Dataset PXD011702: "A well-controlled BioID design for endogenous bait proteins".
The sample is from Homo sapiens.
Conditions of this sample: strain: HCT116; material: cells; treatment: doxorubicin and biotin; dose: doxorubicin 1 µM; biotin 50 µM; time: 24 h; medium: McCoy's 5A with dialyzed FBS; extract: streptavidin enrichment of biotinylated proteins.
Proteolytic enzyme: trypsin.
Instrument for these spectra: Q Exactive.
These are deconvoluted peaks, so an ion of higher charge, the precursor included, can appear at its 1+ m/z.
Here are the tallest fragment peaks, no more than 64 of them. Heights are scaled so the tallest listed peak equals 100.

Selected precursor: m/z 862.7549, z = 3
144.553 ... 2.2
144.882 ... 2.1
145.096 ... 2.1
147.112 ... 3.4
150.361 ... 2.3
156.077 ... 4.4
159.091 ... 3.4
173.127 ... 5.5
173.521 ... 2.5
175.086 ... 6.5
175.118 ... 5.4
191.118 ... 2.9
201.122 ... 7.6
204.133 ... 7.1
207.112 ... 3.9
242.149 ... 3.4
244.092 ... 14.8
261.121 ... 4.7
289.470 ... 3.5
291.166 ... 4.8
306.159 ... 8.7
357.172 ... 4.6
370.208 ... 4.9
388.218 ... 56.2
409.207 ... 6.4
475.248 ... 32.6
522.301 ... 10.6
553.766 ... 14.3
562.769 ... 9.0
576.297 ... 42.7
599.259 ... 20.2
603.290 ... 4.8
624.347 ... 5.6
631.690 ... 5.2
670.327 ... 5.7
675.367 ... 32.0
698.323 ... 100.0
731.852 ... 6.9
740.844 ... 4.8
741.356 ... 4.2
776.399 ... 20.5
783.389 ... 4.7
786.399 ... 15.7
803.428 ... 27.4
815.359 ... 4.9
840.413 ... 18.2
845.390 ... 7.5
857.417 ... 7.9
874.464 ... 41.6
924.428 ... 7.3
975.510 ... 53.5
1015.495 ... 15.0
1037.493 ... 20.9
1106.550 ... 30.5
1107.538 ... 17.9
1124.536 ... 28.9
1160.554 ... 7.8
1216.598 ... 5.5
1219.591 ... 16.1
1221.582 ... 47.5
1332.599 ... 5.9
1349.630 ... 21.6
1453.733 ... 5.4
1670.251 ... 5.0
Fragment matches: y1 +K = 147.11 | y2 +G = 204.13 | y3 +S = 291.17 | y4 +P = 388.22 | y5 +S = 475.25 | y6 +T = 576.30 | y7 +V = 675.37 | y8 +Q = 803.43 | y9 +A = 874.46 | y10 +T = 975.51 | y11 +M = 1106.55 | y12 +D = 1221.58 | y13 +Q = 1349.63 | y14²⁺ +I = 731.85 | b5 = 599.26 | b6 +V = 698.32 | b8 +PE = 924.43 | b9 +I = 1037.49 | b10 +S = 1124.54 | b10²⁺ = 562.77 | b13²⁺ +IQD = 740.84 | y4-H2O = 370.21 | y8-NH3 = 786.40 | y13-NH3 = 1332.60 | b10-H2O²⁺ = 553.77 | b11-H2O = 1219.59 | a2 = 191.12 | a6 = 670.33 | internal IS-CO = 173.13 | internal IS = 201.12 | internal IQ = 242.15 | internal DQ = 244.09
Best match: FADQHVPEISIQDMTAQVTSPSGK, high, 99%
Elemental formula: C111H176N30O39S | Calculated monoisotopic mass: 2585.2432 Da | Error: -0.1 ppm | Intensity explained: 77% | Bond coverage: 18 of 23 | Taxon: Homo sapiens | Precursor neutral mass: 2585.243 Da | Order taken from the database: F1-H5, P7-E8